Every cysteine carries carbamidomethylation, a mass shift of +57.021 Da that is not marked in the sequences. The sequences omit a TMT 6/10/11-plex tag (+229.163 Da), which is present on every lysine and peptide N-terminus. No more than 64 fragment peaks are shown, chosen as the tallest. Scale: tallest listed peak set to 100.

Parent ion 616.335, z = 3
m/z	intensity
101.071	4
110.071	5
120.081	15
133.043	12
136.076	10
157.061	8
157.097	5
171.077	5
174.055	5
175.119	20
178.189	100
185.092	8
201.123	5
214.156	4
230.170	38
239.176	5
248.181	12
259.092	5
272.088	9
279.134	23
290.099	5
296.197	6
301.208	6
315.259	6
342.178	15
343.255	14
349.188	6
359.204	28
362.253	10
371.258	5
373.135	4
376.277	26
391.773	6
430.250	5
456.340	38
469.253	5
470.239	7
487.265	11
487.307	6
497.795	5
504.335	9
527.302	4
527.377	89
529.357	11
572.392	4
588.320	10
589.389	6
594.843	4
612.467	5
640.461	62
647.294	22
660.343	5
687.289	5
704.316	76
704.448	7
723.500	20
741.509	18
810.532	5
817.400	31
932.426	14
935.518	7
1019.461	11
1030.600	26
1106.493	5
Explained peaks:
175.119,y(1) +R
359.204,y(3) +PS
487.265,y(4) +Q
647.294,y(5) +C
704.316,y(6) +G
817.400,y(7) +L
932.426,y(8) +D
1019.461,y(9) +S
1106.493,y(10) +S
343.255,b(1) +L
456.340,b(2) +L
527.377,b(3) +A
640.461,b(4) +L
741.509,b(5) +T
1030.600,b(8) +SSD
342.178,y(3)-NH3
469.253,y(4)-H2O
470.239,y(4)-NH3
687.289,y(6)-NH3
723.500,b(5)-H2O
810.532,b(6)-H2O
315.259,a(1)
612.467,a(4)
157.097,internal-PS-CO
185.092,internal-PS
272.088,internal-SSD-H2O
290.099,internal-SSD
101.071,immonium Q
133.043,immonium C(cam)
230.170,cleaved tag
ID: LLALTSSDLGCQPSR - very high, 99%
Monoisotopic mass: 1845.9821 Da; Explained intensity: 63%; Bond coverage: 13 of 14; Species: Homo sapiens; Measured neutral mass: 1845.983 Da; Residues whose order the peaks leave open: P13-S14

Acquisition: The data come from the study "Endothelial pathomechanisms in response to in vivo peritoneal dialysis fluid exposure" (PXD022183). The sample under study is from Homo sapiens. The study examines how exposure to conventional glucose-based peritoneal dialysis fluid changes the proteome of peritoneal vascular endothelium. Omental arterioles were micro-dissected from biopsies of children on peritoneal dialysis and of age-matched controls with normal renal function, then compared by TMT multiplexed proteomics; a parallel in vitro endothelial cell model tested dialysis fluid with and without alanyl-glutamine. Proteins were subjected to digestion with trypsin. Fragmentation by HCD; spectra measured on Q Exactive.